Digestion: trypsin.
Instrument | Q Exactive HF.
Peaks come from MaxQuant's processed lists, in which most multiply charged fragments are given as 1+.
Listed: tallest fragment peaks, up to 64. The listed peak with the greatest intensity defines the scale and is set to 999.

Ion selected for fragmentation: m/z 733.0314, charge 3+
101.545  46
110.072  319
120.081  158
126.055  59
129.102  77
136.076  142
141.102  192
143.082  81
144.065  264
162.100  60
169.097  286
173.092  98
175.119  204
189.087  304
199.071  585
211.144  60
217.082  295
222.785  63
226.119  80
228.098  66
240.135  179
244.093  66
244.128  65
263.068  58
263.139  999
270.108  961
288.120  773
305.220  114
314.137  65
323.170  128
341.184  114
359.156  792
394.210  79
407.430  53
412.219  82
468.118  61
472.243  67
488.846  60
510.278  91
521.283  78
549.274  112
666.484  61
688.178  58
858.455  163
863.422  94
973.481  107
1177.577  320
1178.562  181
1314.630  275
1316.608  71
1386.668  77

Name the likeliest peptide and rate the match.
DTAAIPAATAHGFDAGQQWLR
Estimated confidence: 99%
Next best: none in contention

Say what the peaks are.
- immonium H, 110.072
- immonium F, 120.081
- int. PA-28, 141.102
- int. AA, 143.082
- int. PA, 169.097
- int. TA, 173.092
- y1, 175.119
- a2, 189.087
- b2-18, 199.071
- int. IP, 211.144
- b2, 217.082
- int. TAA-18, 226.119
- int. PAA, 240.135
- int. DAG, 244.093
- int. TAA, 244.128
- b3-18, 270.108
- b3, 288.120
- int. PAAT, 341.184
- b4, 359.156
- y6^2, 394.210
- int. PAATA, 412.219
- b5, 472.243
- int. PAATAH, 549.274
- y7, 858.455
- y16^2, 863.422
- y8, 973.481
- y10, 1177.577
- y11, 1314.630

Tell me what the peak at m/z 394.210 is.
The m/z 394.210 peak is y6^2, meaning the last 6 residues (GQQWLR), charge 2+.

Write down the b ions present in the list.
b2, b3, b4 and b5.